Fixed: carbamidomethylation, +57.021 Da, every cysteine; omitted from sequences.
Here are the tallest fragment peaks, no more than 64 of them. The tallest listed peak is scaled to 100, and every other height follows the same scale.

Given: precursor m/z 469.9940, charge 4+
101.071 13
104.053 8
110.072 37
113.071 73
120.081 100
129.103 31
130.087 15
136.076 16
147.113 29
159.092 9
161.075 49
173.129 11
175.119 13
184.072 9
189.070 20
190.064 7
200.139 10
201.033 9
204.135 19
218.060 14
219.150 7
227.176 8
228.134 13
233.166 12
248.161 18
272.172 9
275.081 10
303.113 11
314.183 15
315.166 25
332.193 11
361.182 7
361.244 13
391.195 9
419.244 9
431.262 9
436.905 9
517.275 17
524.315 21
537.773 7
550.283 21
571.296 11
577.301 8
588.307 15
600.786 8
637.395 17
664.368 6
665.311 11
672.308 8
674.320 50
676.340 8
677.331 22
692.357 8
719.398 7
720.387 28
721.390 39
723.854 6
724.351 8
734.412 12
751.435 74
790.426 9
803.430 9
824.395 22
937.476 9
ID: FLRYEDIHTGDVVQGK (99%)
Mods: none
Matched intensity: 40%
Backbone bonds with an ion: 9 of 15
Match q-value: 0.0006
Stretches of unproven order: L2-D6, T9-D11
Peak identities: 147.113 y1+ | 204.135 y2+ | 332.193 y3+ | 431.262 y4+ | 803.430 y8+ | 577.301 y15+++ | 824.395 b6+ | 937.476 b7+ | 537.773 b8++ | 674.320 b11++ | 723.854 b12++ | 129.103 y1-H2O+ | 130.087 y1-NH3+ | 314.183 y3-H2O+ | 315.166 y3-NH3+ | 665.311 b11-H2O++ | 233.166 a2+ | 101.071 imm(Q) | 110.072 imm(H) | 120.081 imm(F) | 136.076 imm(Y) | 724.351 b12++ M+1

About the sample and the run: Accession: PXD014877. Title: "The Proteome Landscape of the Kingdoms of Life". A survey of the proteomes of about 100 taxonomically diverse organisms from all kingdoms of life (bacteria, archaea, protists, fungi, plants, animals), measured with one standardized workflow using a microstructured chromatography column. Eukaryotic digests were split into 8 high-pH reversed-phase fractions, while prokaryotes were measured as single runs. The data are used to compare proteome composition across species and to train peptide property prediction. Sample details: organism: Gallus gallus; fraction: high-pH fraction 7. Enzymatic digestion was performed using trypsin. Precursors were fragmented using HCD; instrument: Q Exactive.